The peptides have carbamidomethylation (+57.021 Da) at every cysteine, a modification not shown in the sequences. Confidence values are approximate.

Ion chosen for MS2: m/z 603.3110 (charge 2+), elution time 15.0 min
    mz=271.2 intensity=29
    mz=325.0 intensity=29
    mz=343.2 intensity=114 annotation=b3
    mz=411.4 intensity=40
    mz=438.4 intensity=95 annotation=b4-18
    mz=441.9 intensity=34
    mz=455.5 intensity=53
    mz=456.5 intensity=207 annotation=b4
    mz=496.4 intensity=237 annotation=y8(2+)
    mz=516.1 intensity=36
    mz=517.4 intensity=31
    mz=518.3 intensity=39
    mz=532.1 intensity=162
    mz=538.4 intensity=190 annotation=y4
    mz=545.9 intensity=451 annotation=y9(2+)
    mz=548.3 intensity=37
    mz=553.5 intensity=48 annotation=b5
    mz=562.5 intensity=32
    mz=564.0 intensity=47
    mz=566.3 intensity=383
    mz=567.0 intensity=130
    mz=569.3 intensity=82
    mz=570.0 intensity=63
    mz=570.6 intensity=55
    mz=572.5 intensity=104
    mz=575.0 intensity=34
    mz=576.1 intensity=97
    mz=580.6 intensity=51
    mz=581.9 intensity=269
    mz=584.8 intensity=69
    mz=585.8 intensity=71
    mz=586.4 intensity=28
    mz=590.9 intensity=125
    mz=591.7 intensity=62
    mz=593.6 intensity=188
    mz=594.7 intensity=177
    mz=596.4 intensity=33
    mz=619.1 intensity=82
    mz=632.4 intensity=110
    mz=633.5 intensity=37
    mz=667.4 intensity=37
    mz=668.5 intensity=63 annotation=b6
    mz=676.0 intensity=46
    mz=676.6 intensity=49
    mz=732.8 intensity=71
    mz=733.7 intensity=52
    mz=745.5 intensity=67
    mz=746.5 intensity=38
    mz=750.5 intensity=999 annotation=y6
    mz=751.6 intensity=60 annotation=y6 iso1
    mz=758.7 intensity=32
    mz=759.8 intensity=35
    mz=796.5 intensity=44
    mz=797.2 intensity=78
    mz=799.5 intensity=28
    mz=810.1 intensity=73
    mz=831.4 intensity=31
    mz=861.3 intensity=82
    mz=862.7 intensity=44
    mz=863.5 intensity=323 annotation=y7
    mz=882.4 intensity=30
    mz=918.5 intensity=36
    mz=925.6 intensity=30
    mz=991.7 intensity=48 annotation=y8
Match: N[Deamidated]VKLPDAYER
Posterior probability: 0.99
Also possible: -
PTMs: deamidation on N1; Formula: C53H84N14O18; Calculated mass: 1204.6088 Da; Precursor mass error: -1.1 ppm; Share of listed intensity explained: 43%; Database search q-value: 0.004

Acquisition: The sample was obtained from Homo sapiens. The HEK293T-expressed variants and wild-type G6PD were grown with or without lysine deacetylase inhibitors, and LC-MS/MS was used to confirm the site-specific acetylation and look for other acetylation sites. Sample conditions: strain: HEK293T; material: Flag-immunopurified G6PD from cells; genotype: G6PD site-specific acetyl-lysine K408; extract: in-gel trypsin digest of G6PD band. Enzymatic digestion was performed using trypsin. Mass spectrometer LTQ Orbitrap, fragmentation CID. Low-resolution MS/MS; allow 0.5 m/z on fragment masses.